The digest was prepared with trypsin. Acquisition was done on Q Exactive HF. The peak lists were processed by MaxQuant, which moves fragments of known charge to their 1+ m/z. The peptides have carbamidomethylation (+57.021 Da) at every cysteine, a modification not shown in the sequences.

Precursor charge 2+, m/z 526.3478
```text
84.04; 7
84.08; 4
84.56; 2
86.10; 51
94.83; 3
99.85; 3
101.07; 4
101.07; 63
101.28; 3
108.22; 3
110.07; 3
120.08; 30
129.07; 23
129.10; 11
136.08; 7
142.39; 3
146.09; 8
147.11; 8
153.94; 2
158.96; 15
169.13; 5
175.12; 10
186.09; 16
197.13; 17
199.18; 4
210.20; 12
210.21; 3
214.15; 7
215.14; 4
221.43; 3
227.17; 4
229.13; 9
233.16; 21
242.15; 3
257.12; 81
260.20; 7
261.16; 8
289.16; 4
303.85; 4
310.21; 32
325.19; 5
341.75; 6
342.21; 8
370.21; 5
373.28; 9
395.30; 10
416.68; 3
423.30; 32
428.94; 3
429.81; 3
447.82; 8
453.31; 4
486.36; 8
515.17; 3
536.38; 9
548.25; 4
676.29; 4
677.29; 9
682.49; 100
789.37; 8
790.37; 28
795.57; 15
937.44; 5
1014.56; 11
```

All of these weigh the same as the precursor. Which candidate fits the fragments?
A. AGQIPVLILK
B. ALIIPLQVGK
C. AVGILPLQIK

Choice A, AGQIPVLILK.

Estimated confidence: 0.99
Assignments: 84.04 (imm. Q-17); 84.08 (imm. K-17); 86.10 (imm. L/I); 101.07 (a2); 129.07 (b2); 129.10 (y1-18); 147.11 (y1); 169.13 (int. PV-28); 186.09 (int. GQ); 197.13 (int. PV); 199.18 (int. LI-28); 214.15 (int. QI-28); 227.17 (int. LI); 229.13 (a3); 242.15 (int. QI); 257.12 (b3); 260.20 (y2); 310.21 (int. IPV); 341.75 (y6^2); 342.21 (a4); 370.21 (b4); 373.28 (y3); 423.30 (int. IPVL); 486.36 (y4); 536.38 (int. PVLIL); 682.49 (y6); 795.57 (y7)